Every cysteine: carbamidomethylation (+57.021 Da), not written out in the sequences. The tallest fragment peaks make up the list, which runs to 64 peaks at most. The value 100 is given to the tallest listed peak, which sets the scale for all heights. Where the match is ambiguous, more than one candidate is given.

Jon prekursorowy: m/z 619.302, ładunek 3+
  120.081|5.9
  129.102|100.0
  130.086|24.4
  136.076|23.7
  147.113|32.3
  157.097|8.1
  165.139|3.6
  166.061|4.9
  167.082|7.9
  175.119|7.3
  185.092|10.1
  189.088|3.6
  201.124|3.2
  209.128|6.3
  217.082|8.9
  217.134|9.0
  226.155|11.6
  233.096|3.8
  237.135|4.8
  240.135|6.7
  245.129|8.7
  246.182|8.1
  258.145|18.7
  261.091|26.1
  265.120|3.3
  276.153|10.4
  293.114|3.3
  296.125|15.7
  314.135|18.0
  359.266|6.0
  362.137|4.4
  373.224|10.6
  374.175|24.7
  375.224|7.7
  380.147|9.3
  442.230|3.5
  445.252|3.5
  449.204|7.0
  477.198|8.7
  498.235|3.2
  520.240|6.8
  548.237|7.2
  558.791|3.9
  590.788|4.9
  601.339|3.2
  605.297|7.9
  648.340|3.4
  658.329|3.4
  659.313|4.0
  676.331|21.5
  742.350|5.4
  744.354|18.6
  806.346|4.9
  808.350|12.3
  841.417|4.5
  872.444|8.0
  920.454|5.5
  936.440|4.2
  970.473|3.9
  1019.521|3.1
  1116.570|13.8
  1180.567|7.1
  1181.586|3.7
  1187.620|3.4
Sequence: KPSEYAPFKGNM[Oxidation]DVEK
Probability correct: 0.99
Modified residues: oxidation on M12 | Calculated monoisotopic mass: 1854.8822 Da | Backbone bonds with an ion: 10 of 15 | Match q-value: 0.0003 | Measured neutral mass: 1854.884 Da | Residues the ladder does not order: K1-P2, P7-F8, G10-D13
Identified fragments:
  120.081|5.9 (immonium F)
  129.102|100.0 (y1-H2O+)
  130.086|24.4 (y1-NH3+)
  136.076|23.7 (immonium Y)
  147.113|32.3 (y1+)
  157.097|8.1 (b3++)
  165.139|3.6 (unassigned)
  166.061|4.9 (unassigned)
  167.082|7.9 (unassigned)
  175.119|7.3 (unassigned)
  185.092|10.1 (unassigned)
  189.088|3.6 (unassigned)
  201.124|3.2 (unassigned)
  209.128|6.3 (b2-NH3+)
  217.082|8.9 (unassigned)
  217.134|9.0 (unassigned)
  226.155|11.6 (b2+)
  233.096|3.8 (unassigned)
  237.135|4.8 (unassigned)
  240.135|6.7 (unassigned)
  245.129|8.7 (unassigned)
  246.182|8.1 (unassigned)
  258.145|18.7 (y2-H2O+)
  261.091|26.1 (unassigned)
  265.120|3.3 (unassigned)
  276.153|10.4 (y2+)
  293.114|3.3 (unassigned)
  296.125|15.7 (PSE-H2O internal)
  314.135|18.0 (PSE internal)
  359.266|6.0 (unassigned)
  362.137|4.4 (M[Oxidation]DV internal)
  373.224|10.6 (PFK internal)
  374.175|24.7 (unassigned)
  375.224|7.7 (y3+)
  380.147|9.3 (SEY internal)
  442.230|3.5 (b4+)
  445.252|3.5 (unassigned)
  449.204|7.0 (unassigned)
  477.198|8.7 (PSEY internal)
  498.235|3.2 (unassigned)
  520.240|6.8 (unassigned)
  548.237|7.2 (PSEYA internal)
  558.791|3.9 (y10-CH4SO++)
  590.788|4.9 (y10++)
  601.339|3.2 (unassigned)
  605.297|7.9 (b5+)
  648.340|3.4 (a6+)
  658.329|3.4 (unassigned)
  659.313|4.0 (unassigned)
  676.331|21.5 (b6+)
  742.350|5.4 (unassigned)
  744.354|18.6 (y7-CH4SO+)
  806.346|4.9 (unassigned)
  808.350|12.3 (y7+)
  841.417|4.5 (unassigned)
  872.444|8.0 (y8-CH4SO+)
  920.454|5.5 (b8+)
  936.440|4.2 (y8+)
  970.473|3.9 (unassigned)
  1019.521|3.1 (y9-CH4SO+)
  1116.570|13.8 (y10-CH4SO+)
  1180.567|7.1 (y10+)
  1181.586|3.7 (unassigned)
  1187.620|3.4 (unassigned)

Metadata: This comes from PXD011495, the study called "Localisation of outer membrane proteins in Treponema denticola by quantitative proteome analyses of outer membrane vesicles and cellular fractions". Species of origin: Treponema denticola ATCC 35405. Conditions of this sample: strain: ATCC 35405. Protein cleavage by trypsin. Acquisition: HCD on Q Exactive.